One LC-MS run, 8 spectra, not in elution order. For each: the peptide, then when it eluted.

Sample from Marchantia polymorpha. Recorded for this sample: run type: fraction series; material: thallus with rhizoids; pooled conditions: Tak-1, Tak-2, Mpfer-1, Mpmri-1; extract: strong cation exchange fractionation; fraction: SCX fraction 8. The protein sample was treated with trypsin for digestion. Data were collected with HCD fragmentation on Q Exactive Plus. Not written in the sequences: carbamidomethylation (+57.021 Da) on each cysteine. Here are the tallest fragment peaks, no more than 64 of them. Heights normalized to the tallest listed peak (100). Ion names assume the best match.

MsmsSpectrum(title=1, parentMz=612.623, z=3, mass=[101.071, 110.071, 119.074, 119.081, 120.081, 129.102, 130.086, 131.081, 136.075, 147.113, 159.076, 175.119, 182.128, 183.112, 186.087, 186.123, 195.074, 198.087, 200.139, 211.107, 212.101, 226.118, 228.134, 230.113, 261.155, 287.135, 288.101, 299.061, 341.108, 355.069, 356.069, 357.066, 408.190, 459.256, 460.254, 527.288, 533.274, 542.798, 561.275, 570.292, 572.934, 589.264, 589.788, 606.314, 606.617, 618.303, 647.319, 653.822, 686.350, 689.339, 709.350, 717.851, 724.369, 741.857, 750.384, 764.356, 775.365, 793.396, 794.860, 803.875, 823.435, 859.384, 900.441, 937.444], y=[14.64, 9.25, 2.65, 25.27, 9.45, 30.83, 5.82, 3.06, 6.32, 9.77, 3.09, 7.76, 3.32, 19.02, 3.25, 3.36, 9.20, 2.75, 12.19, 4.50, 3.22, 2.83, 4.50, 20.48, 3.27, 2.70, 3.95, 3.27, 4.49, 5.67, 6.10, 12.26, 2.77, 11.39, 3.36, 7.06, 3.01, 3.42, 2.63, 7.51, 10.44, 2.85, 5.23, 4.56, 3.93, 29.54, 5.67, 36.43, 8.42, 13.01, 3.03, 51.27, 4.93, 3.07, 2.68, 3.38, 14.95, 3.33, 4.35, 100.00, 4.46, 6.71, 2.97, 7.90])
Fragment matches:
803.875: y19²⁺
717.851: y17²⁺
653.822: y15²⁺
618.303: y14²⁺
230.113: b2
775.365: y18²⁺
101.071: Q immonium
689.339: y16²⁺
120.081: F immonium
175.119: y1
859.384: y20-NH3²⁺
647.319: y7
589.788: y13²⁺
606.617: parent-H2O³⁺
186.087: internal QG
212.101: b2-H2O
900.441: y10-NH3
287.135: b3
First choice: TQGDGAAGGGFGGRPGGFGGR (0.99)
Recorded at 44.0 min

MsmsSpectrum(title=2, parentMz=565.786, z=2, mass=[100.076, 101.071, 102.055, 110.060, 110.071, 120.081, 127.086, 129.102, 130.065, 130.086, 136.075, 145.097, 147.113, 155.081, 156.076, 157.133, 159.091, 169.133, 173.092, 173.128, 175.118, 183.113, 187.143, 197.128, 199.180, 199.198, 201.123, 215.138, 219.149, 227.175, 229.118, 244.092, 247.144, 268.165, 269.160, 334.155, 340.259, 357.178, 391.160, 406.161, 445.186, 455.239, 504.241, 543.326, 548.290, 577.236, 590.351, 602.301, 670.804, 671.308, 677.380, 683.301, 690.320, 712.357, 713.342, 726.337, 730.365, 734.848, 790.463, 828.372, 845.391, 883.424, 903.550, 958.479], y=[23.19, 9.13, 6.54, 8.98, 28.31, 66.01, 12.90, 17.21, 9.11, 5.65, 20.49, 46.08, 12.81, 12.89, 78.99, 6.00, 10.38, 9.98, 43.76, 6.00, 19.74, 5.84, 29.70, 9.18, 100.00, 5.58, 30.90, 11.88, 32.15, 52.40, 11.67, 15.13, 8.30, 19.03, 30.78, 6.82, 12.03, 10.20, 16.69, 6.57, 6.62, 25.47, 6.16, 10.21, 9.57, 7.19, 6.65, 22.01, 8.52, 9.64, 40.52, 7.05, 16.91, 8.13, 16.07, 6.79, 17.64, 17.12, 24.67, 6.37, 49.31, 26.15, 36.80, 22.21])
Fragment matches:
156.076: y1
120.081: F immonium
845.391: y6
145.097: a2
173.092: b2
269.160: y2
110.071: H immonium
455.239: y3
958.479: y7
602.301: y4
268.165: b3-H2O
730.365: y5
391.160: internal DQF
713.342: y5-NH3
155.081: b2-H2O
159.091: W immonium
357.178: internal LDQ
101.071: Q immonium
577.236: internal DQFW
828.372: y6-NH3
504.241: internal LDQF
First choice: ATLDQFWLH (0.99)
Recorded at 84.3 min

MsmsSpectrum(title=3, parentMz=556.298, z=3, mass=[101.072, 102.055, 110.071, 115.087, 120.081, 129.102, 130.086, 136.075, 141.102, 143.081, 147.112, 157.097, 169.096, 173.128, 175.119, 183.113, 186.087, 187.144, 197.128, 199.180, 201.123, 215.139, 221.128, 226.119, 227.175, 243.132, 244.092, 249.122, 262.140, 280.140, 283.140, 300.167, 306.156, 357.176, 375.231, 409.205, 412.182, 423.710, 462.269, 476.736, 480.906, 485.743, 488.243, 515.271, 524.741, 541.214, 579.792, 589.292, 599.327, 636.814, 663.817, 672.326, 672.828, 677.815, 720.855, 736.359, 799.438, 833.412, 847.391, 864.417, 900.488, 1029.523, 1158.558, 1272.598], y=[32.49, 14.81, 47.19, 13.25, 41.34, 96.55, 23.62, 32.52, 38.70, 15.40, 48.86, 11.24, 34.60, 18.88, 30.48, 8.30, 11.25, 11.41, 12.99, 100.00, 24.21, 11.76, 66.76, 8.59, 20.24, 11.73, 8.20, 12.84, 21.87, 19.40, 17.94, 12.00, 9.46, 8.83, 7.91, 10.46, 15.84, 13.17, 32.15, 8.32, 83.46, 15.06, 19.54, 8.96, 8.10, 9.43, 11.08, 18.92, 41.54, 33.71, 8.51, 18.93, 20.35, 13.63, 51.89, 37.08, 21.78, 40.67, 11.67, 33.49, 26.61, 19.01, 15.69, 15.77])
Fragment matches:
199.180: a2
480.906: y13³⁺
720.855: y13²⁺
110.071: H immonium
599.327: y5
636.814: y11²⁺
462.269: y4
175.119: y1
900.488: y8
799.438: y7
672.828: y12²⁺ M+1
227.175: b2
1029.523: y9
672.326: y12²⁺
283.140: internal PAN
412.182: internal PANE
1272.598: y11
1158.558: y10
102.055: E immonium
300.167: y5²⁺
579.792: y10²⁺
515.271: y9²⁺
663.817: y12-NH3²⁺
375.231: y3
First choice: IIPANEETSLHSLSR (0.99)
Recorded at 55.7 min

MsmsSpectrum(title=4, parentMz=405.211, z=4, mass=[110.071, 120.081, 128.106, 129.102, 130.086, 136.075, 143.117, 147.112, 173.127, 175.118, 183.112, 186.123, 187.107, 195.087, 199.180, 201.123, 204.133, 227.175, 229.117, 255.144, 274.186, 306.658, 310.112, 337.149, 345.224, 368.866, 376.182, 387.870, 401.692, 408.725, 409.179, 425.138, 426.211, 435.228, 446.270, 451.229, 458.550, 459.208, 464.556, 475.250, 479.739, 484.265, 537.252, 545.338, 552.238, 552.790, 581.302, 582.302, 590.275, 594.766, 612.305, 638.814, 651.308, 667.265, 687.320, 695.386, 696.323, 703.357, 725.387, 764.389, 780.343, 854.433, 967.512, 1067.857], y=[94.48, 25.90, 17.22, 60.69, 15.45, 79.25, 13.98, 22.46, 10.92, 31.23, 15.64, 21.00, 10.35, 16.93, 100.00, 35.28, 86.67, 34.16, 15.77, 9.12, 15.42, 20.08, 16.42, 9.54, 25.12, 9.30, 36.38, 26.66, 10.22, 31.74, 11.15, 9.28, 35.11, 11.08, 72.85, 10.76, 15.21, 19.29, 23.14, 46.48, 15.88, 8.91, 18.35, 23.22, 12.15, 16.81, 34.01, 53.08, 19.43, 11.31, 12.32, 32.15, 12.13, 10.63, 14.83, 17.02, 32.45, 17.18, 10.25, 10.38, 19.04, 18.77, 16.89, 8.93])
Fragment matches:
199.180: a2
110.071: H immonium
204.133: y2
129.102: y1-H2O
475.250: y5
376.182: y4
201.123: internal LD-CO
426.211: y12³⁺
227.175: b2
581.302: y11²⁺
696.323: y13²⁺
638.814: y12²⁺
387.870: y11³⁺
464.556: y13³⁺
147.112: y1
186.123: y2-H2O
306.658: y6²⁺
854.433: y8
195.087: internal GH
967.512: y9
552.790: y10²⁺
310.112: internal N[Deamidated]GH
229.117: internal LD
130.086: y1-NH3
687.320: y13-H2O²⁺
612.305: y6
651.308: b6
409.179: internal HVGD
764.389: b7
187.107: y2-NH3
725.387: y7
368.866: y10³⁺
425.138: internal DN[Deamidated]GH
484.265: y9²⁺
First choice: LLDN[Deamidated]GHLEIHVGDGK (0.98)
Recorded at 65.3 min

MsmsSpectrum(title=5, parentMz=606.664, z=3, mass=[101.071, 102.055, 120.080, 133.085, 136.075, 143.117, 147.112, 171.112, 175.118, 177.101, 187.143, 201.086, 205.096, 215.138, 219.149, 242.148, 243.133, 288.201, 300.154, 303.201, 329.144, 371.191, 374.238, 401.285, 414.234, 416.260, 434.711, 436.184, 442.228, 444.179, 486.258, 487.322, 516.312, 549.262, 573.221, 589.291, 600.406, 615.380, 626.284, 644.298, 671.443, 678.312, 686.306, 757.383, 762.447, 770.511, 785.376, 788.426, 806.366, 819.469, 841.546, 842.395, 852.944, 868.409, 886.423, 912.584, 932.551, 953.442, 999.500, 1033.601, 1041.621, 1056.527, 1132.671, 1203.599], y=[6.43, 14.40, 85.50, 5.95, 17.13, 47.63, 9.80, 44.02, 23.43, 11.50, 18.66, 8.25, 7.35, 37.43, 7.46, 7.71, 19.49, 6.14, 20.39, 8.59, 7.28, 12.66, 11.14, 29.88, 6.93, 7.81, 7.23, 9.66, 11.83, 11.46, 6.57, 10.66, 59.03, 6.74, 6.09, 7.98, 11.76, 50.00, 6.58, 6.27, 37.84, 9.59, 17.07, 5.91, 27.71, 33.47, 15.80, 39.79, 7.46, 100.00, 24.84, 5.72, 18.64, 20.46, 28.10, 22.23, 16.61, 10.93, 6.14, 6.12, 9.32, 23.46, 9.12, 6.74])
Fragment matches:
819.469: y7
120.080: F immonium
516.312: y4
615.380: y5
143.117: internal LG-CO
171.112: internal LG
788.426: y14²⁺
215.138: a2
401.285: y3
886.423: b8
762.447: y6
1056.527: b10
175.118: y1
868.409: b8-H2O
300.154: b3
243.133: b2
852.944: y15²⁺
686.306: b6
932.551: y8
785.376: b7
102.055: E immonium
177.101: internal GF-CO
444.179: internal GDRN[Deamidated]
1132.671: y10
205.096: internal GF
434.711: b8-H2O²⁺
1203.599: b11
288.201: y2
999.500: b9
1033.601: y9
757.383: b14-NH3²⁺
First choice: LEGDRN[Deamidated]VTLGFVDLLR (0.95)
Recorded at 92.1 min

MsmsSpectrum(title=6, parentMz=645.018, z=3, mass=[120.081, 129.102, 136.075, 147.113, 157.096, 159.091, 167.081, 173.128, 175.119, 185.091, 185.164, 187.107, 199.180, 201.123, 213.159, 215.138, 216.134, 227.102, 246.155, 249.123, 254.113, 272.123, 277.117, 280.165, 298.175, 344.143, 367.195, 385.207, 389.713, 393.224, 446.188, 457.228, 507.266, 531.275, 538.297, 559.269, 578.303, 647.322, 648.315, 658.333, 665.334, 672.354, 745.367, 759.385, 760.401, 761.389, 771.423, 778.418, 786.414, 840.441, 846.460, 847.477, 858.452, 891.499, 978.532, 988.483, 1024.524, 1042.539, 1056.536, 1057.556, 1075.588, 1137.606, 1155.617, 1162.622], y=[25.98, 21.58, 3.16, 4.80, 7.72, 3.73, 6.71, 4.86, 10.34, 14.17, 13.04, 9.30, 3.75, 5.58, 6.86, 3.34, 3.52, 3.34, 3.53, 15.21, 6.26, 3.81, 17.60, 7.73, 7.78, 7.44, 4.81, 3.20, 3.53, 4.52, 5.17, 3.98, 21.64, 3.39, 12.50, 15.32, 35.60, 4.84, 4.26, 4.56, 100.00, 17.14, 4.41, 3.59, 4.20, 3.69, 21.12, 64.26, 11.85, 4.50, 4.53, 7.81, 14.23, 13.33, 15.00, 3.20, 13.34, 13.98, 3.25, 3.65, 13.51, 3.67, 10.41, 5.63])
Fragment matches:
665.334: y6
778.418: y7
578.303: y5
120.081: F immonium
507.266: y4
771.423: b7
672.354: b6
559.269: b5
978.532: y9
858.452: b8
185.091: internal SP
1042.539: b10
1075.588: y10
1024.524: b10-H2O
891.499: y8
185.164: internal IV-CO
538.297: y10²⁺
1155.617: b11
175.119: y1
187.107: internal VS
298.175: internal PSI
280.165: internal PSI-H2O
157.096: internal SP-CO
344.143: internal DDI
213.159: internal IV
167.081: internal SP-H2O
254.113: internal SPS-H2O
1162.622: y11
201.123: internal SI
446.188: b4
173.128: internal SI-CO
647.322: y6-H2O
393.224: y3
840.441: b8-H2O
648.315: y6-NH3
760.401: y7-H2O
457.228: internal DDII
272.123: internal SPS
761.389: y7-NH3
1137.606: b11-H2O
246.155: y2
389.713: y7²⁺
216.134: b2
531.275: a5
385.207: internal SPSI
First choice: SKDDIIVSPSILSANFAR (0.98)
Recorded at 83.9 min

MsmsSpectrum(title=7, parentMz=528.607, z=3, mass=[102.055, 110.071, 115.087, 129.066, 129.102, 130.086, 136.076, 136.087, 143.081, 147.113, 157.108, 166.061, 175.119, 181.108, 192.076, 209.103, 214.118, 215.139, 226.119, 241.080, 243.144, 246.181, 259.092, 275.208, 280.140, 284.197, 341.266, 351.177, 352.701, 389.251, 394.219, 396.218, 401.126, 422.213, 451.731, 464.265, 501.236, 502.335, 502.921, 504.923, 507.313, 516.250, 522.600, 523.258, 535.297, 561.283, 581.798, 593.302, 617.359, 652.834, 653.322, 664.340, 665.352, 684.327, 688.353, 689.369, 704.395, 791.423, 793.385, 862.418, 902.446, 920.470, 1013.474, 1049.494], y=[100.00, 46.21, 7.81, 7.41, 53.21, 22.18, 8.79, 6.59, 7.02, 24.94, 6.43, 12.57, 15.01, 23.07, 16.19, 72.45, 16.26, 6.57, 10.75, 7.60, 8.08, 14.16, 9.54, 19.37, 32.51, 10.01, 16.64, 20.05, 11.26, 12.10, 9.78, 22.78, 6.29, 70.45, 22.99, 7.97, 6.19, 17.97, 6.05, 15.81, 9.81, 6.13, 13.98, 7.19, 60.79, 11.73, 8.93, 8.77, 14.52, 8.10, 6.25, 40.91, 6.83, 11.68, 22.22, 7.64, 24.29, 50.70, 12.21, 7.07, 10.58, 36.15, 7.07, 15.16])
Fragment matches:
102.055: E immonium
209.103: b2
422.213: b5
535.297: b6
129.102: y1-H2O
791.423: y7
110.071: H immonium
664.340: b7
920.470: y8
280.140: b3
147.113: y1
704.395: y6
181.108: a2
451.731: y8-H2O²⁺
396.218: y7²⁺
688.353: y13²⁺
130.086: y1-NH3
351.177: b4
275.208: y2
502.335: y4
214.118: internal AAA
504.923: y14³⁺
1049.494: y9
617.359: y5
522.600: parent-H2O³⁺
793.385: b8
389.251: y3
352.701: y6²⁺
902.446: y8-H2O
394.219: a5
259.092: internal EE
581.798: y10²⁺
652.834: y12²⁺
243.144: internal NK
115.087: internal AA-CO
241.080: internal EE-H2O
143.081: internal AA
516.250: y9-H2O²⁺
First choice: AHAAALEESSDLNKK (0.99)
Recorded at 24.5 min

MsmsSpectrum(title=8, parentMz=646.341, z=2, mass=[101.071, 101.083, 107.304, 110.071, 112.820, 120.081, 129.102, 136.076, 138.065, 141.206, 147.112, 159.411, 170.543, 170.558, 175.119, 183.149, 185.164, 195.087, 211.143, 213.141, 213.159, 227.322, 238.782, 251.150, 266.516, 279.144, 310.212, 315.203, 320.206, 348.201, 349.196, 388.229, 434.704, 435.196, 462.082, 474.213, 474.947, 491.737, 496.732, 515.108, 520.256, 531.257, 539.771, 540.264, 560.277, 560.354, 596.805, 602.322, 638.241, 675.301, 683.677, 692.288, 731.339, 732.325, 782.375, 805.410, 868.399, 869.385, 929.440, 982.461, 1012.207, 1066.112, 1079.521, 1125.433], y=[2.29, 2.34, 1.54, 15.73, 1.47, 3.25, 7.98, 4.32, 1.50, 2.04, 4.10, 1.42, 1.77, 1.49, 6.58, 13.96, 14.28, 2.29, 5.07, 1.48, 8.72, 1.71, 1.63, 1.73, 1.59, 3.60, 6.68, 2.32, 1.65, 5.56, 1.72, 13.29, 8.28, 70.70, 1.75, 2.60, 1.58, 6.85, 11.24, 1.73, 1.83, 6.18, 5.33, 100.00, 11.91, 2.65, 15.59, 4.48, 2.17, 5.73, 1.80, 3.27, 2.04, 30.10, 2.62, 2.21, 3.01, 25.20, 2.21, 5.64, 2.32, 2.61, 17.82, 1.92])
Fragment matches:
540.264: y10²⁺
435.196: y8²⁺
732.325: y7
869.385: y8
1079.521: y10
110.071: H immonium
596.805: y11²⁺
185.164: a2
183.149: internal LP-CO
388.229: y3
560.277: y5
213.159: b2
491.737: y9²⁺
310.212: b3
175.119: y1
531.257: y10-H2O²⁺
675.301: y6
982.461: y9
348.201: internal PIH
211.143: internal LP
560.354: b5
195.087: internal HG
251.150: internal IH
First choice: VLPIHGDGN[Deamidated]NVR (0.98)
Recorded at 37.9 min